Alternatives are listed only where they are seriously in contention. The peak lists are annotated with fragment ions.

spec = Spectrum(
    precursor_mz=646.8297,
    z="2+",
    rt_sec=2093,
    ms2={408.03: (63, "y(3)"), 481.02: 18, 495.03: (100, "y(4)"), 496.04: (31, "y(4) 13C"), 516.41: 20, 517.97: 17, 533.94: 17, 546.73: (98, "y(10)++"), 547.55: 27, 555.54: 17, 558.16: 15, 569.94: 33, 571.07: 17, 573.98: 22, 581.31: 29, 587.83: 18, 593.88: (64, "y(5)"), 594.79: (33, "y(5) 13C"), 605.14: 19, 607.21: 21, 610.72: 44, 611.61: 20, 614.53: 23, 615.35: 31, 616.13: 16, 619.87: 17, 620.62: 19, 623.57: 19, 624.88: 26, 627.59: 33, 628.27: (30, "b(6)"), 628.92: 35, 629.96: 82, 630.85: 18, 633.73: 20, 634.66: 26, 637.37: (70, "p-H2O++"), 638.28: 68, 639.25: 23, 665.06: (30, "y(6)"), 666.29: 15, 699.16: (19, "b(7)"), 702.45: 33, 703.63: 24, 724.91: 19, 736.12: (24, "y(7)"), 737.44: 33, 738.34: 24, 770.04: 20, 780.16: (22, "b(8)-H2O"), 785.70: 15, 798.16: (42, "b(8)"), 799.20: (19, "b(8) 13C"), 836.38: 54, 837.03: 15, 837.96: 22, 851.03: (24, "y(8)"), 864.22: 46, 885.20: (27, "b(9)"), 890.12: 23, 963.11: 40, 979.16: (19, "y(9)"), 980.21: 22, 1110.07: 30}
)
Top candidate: SILQDAAVSNM[+15.9949]K - 99%
Modified residues: oxidation on M11
Chemical formula: C53H93N15O20S
Calculated mass: 1291.6442 Da
Precursor error: +0.5 ppm
Cleavages seen: 8 of 11
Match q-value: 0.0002
Stretches of unproven order: S1-I2, N10-K12

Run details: The proteins were cleaved with trypsin. Fragmentation | CID. Fragment masses are of low resolution, good to about 0.5 m/z.